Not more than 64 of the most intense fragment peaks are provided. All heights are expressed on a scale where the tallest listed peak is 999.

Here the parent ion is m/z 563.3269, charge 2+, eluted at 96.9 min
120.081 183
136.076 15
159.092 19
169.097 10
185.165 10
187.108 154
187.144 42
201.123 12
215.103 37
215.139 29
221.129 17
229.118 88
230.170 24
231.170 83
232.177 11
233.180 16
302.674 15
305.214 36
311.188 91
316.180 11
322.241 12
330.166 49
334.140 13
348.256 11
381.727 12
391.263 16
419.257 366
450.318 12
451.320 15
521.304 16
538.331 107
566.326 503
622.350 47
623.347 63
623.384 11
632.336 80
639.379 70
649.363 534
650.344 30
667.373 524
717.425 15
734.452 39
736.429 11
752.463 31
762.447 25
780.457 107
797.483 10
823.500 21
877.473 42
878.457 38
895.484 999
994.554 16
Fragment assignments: 231.170 is y2, 419.257 is b1, 566.326 is b2, 667.373 is b3, 780.457 is b4, 895.484 is b5, 994.554 is b6, 649.363 is b3-H2O, 650.344 is b3-NH3, 762.447 is b4-H2O, 877.473 is b5-H2O, 878.457 is b5-NH3, 391.263 is a1, 538.331 is a2, 639.379 is a3, 752.463 is a4, 187.108 is int(DV-CO), 187.144 is int(TL-CO), 201.123 is int(LD-CO), 215.103 is int(DV), 215.139 is int(TL), 229.118 is int(LD), 330.166 is int(TLD), 120.081 is F immonium, 305.214 is cleaved tag
Suggested sequence: [TMTpro]-NFTLDVI (0.99)
PTMs: a TMTpro tag on the N-terminus | Calculated monoisotopic mass: 1124.6402 Da | Cleavages seen: 6 of 6 | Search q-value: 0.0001 | Protein match: Ro60, Y RNA binding protein (Ro60, A0ABK0LK12) | Taxon: Rattus norvegicus

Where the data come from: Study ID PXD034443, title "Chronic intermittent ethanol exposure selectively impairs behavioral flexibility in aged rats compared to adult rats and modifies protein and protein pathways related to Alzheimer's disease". Sample: Rattus norvegicus. Recorded for this sample: material: hippocampus; time: aged (70 weeks old at start); tmt mix: ethanol gavage and water gavage rats; fraction: 3. Cleavage enzyme: trypsin. The mass spectrometer used for acquisition was Q Exactive HF.